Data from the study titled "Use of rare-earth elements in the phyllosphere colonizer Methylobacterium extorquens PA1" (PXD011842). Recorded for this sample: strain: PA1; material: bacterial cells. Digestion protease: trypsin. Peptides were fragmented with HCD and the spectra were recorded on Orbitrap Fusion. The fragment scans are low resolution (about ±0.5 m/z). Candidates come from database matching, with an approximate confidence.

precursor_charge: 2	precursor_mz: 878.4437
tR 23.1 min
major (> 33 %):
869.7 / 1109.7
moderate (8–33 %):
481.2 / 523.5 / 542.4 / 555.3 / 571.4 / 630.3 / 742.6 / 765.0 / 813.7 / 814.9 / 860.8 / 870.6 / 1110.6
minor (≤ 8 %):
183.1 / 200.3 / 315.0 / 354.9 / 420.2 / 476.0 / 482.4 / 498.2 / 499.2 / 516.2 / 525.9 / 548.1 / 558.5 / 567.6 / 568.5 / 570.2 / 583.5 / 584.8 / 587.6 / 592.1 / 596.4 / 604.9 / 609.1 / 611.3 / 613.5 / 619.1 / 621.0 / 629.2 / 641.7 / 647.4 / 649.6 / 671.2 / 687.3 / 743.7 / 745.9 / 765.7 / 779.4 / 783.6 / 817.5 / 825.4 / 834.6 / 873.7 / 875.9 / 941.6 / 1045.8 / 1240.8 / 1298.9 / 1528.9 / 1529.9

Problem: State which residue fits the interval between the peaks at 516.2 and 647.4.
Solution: The residue matching the gap of 131.2 is methionine (M), residue mass 131.0.

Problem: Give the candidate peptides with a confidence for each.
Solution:
- QVSGSGMPAGAAAEPAKRA: 99%

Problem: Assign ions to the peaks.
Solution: 200.3 a2, 499.2 b6-NH3, 516.2 b6, 542.4 y5, 555.3 y12²⁺, 621.0 y13²⁺, 629.2 b7-H2O, 630.3 b7-NH3, 647.4 b7, 649.6 y14²⁺, 742.6 y7, 743.7 y7 13C, 765.0 y17²⁺, 813.7 y8, 869.7 precursor-H2O²⁺, 941.6 y10, 1109.7 y12, 1110.6 y12 13C, 1240.8 y13, 1528.9 y17, 1529.9 y17 13C

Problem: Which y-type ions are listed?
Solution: y5, y7, y8, y10, y12, y13, y14 and y17.

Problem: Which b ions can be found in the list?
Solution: b6 and b7.

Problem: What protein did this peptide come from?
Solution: Cytochrome b (BK022_01660, A0A1S1P505), residues 412 to 430 (not unique: other genes encoding it, 1).

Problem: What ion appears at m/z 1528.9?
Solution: At m/z 1528.9 the ion is y17, which denotes the last 17 residues (SGSGMPAGAAAEPAKRA), charge 1+.